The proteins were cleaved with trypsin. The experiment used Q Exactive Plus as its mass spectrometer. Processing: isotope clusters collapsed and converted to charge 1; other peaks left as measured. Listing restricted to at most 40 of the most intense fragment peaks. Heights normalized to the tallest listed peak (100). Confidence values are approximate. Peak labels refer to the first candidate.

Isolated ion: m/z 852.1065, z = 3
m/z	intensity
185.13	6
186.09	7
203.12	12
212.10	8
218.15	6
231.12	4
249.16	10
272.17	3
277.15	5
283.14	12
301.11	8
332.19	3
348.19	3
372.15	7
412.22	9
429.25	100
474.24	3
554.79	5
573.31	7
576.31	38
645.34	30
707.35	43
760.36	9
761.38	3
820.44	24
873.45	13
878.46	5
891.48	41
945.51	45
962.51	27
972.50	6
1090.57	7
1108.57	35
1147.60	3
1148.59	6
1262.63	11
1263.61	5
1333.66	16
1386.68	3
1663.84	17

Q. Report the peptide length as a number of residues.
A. It has 24 residues.

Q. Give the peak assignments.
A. 185.13 -> int(AL); 186.09 -> int(GQ); 203.12 -> a2; 212.10 -> int(PN); 218.15 -> y2; 231.12 -> b2; 249.16 -> int(LY-CO); 277.15 -> int(LY); 283.14 -> int(PNA); 301.11 -> int(DGQ); 332.19 -> y3; 348.19 -> int(ALY); 372.15 -> int(ADGQ); 412.22 -> y4-NH3; 429.25 -> y4; 474.24 -> b4; 554.79 -> b10^2; 573.31 -> b5; 576.31 -> y5; 707.35 -> y6; 761.38 -> b7; 820.44 -> y7; 891.48 -> y8; 945.51 -> b9; 962.51 -> y9; 1090.57 -> y10; 1108.57 -> b10; 1147.60 -> y11; 1333.66 -> y13; 1663.84 -> b16

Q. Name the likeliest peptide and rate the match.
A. MVDKVSTALYIADGQAAIMFPNAK
P(correct): 99%
Other candidates: -

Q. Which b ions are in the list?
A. b2, b4, b5, b7, b9, b10 and b16.

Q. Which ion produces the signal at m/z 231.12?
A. Peak m/z 231.12 -> b2: the first 2 residues (MV), charge 1+.